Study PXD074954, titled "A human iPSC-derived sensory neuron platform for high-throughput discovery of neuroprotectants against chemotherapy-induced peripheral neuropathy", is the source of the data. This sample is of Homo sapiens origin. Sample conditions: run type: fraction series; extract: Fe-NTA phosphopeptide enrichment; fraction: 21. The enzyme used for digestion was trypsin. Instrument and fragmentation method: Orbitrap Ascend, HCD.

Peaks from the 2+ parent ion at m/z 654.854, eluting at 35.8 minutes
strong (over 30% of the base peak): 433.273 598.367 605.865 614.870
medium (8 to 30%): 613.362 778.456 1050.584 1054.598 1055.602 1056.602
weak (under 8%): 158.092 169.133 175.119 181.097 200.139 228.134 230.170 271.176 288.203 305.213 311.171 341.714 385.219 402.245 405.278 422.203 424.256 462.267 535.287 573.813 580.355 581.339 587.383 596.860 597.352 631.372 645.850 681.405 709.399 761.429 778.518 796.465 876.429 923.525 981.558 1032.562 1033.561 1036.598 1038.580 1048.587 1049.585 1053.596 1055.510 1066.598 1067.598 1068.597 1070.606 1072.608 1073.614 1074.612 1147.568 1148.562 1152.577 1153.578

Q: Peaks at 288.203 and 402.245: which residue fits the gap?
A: They sit 114.042 apart, and that matches asparagine (N) (residue mass 114.043).

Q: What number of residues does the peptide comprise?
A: It has 8 residues.

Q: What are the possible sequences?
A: [TMTpro]-QPT[Phospho]PVNIR (99%)

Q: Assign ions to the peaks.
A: {"158.092": "y1-NH3", "175.119": "y1", "200.139": "internal NI-CO", "228.134": "internal NI", "271.176": "y2-NH3", "288.203": "y2", "305.213": "tag ion", "311.171": "internal PVN", "385.219": "y3-NH3", "402.245": "y3", "405.278": "a1", "424.256": "internal PVNI", "433.273": "b1", "581.339": "y5-NH3", "598.367": "y5", "605.865": "prec-H3PO4^2", "613.362": "b3-H3PO4", "645.850": "prec-H2O^2", "681.405": "y6-H3PO4", "778.456": "y7-H3PO4", "876.429": "y7", "923.525": "b6-H3PO4"}

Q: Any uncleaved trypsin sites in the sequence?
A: It has none.

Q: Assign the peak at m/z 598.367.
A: The m/z 598.367 peak is y5, meaning the last 5 residues (PVNIR), charge 1+.

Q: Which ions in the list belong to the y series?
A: y1, y2, y3, y5 and y7.

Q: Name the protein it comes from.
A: Chromatin target of PRMT1 protein (CHTOP, Q9Y3Y2), residues 31 to 38.